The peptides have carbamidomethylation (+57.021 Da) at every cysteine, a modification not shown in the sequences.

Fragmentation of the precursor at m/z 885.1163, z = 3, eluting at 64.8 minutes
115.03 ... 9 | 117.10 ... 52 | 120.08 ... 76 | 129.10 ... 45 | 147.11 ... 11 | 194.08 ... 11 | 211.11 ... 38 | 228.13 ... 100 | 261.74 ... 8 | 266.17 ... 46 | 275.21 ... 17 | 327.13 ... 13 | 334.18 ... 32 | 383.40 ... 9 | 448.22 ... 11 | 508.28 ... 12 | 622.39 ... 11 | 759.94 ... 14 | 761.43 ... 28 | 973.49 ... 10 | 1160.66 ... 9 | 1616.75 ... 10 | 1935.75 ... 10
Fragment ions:
- imm(F), 120.08
- y1-H2O, 129.10
- y1, 147.11
- b2-NH3, 211.11
- b2, 228.13
- y2, 275.21
- internal PDN, 327.13
- internal YGI, 334.18
- b4, 448.22
- y5, 622.39
- y16²⁺, 973.49
Peptide call: VQYGIFPDNFTFNLLM[+15.9949]DSFIKK [probable]
PTMs: oxidation on M16; Molecular formula: C126H185N27O34S; Monoisotopic mass: 2652.3298 Da; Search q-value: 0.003; Source protein: Small ribosomal subunit protein mS27 (MRPS27, Q92552); Measured neutral mass: 2652.327 Da; Residues the ladder does not order: V1-Q2, Y3-G4, I5-F6, P7-D17, S18-I20

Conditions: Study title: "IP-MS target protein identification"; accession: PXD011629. The sample: material: SDS-PAGE gel band of immunoprecipitate; treatment: immunoprecipitation with monoclonal antibody; extract: antibody pull-down, in-gel digest. The enzyme used for digestion was trypsin. The spectra were recorded with HCD fragmentation.